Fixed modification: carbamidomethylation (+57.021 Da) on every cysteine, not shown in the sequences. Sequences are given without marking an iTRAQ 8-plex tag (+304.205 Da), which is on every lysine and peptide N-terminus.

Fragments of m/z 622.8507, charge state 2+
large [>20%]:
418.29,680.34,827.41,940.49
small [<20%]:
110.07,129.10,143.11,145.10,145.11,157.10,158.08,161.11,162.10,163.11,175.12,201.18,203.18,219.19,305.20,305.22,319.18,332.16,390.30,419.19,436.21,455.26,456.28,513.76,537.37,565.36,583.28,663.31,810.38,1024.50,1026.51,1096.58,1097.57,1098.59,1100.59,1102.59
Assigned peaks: 175.12 (y1); 305.22 (tag ion); 332.16 (y3-NH3); 390.30 (a1); 418.29 (b1); 419.19 (y4-NH3); 436.21 (y4); 537.37 (a2); 565.36 (b2); 583.28 (y5); 663.31 (y6-NH3); 680.34 (y6); 810.38 (y7-NH3); 827.41 (y7)
Matches:
1. LFPFSSSR (0.99)
Theoretical neutral mass: 1243.6868 Da
Precursor mass error: +0.1 ppm
Cleavages seen: 5 of 7
Neutral mass: 1243.687 Da
Order not shown by the fragments: none

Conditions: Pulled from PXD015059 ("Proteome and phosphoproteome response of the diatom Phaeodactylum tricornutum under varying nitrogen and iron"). Organism(s): Phaeodactylum tricornutum. Instrument = LTQ Orbitrap Velos.